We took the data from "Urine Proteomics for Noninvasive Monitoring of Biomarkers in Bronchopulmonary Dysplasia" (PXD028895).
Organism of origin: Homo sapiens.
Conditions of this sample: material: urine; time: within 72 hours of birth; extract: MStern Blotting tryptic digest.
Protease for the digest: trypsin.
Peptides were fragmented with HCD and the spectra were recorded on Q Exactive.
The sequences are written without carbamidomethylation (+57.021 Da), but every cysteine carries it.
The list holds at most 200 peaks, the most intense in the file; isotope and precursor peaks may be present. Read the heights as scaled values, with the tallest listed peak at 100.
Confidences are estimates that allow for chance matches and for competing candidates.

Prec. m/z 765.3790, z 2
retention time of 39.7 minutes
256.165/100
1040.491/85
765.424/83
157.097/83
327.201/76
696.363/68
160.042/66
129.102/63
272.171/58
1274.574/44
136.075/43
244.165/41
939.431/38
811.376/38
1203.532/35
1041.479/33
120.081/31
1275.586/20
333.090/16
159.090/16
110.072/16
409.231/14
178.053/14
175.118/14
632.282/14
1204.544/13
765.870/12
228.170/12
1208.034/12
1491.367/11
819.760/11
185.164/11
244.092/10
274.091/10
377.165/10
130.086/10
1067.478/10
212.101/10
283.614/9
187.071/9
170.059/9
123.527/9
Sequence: [Carbamyl]-LVAYTQDGVMHPR
P(correct): 0.85
Molecular formula: C66H104N20O20S
Explained intensity: 64%
Backbone bonds with an ion: 10 of 12
Protein match: Hemicentin-1 (HMCN1, Q96RW7)
Species: Homo sapiens
Neutral mass: 1528.743 Da
What each peak is: imm. H 110.072, a1 129.102, imm. Y 136.075, b1 157.097, y1 175.118, a2 228.170, int(QD) 244.092, b2 256.165, y2 272.171, b3 327.201, y3 409.231, y6 696.363, y7 811.376, y8 939.431, y9 1040.491, y10 1203.532, y10 M+1 1204.544, y11 1274.574, y11 M+1 1275.586